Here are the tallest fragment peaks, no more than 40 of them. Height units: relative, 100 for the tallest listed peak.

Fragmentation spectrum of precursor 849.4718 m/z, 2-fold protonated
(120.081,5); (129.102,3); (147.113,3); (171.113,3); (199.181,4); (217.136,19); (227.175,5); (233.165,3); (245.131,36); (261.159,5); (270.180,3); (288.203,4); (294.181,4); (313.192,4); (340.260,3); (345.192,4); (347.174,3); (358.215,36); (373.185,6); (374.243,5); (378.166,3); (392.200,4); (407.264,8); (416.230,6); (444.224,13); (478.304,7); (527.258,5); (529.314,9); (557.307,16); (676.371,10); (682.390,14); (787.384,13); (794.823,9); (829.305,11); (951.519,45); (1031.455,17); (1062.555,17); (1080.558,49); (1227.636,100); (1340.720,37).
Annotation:
ion	m/z
y1 +K	147.113
y2 +F	294.181
y3 +L	407.264
y4 +A	478.304
y6 +GF	682.390
y9 +TPA	951.519
y11 +FE	1227.636
y12 +L	1340.720
b2 +ML	245.131
b3 +L	358.215
y1-H2O	129.102
y10-H2O	1062.555
a2	217.136
internal LL-CO	199.181
internal LL	227.175
internal LF-CO	233.165
internal LF	261.159
internal LLL	340.260
internal PAGF	373.185
internal LLF	374.243
internal FET	378.166
internal PAGFA	444.224
internal PAGFAL	557.307
imm. F	120.081
Proposed sequence: MLLLFETPAGFALFK [99%]
Calculated monoisotopic mass: 1696.9262 Da; Precursor mass error: +1.7 ppm; Bonds covered: 9 of 14; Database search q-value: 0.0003; Protein match: Nop domain-containing protein (PPAR00522_LOCUS10683, A0A7S0YG14); Residues: 1-15; Neutral mass: 1696.929 Da; Stretches of unproven order: M1-L2, F5-E6, T7-A9, G10-F11

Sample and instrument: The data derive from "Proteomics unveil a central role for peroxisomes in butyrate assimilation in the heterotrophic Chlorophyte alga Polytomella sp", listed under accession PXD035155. The sample comes from Polytomella sp. SAG 198.80. The sample was digested using trypsin. The peptides were measured on Q Exactive HF.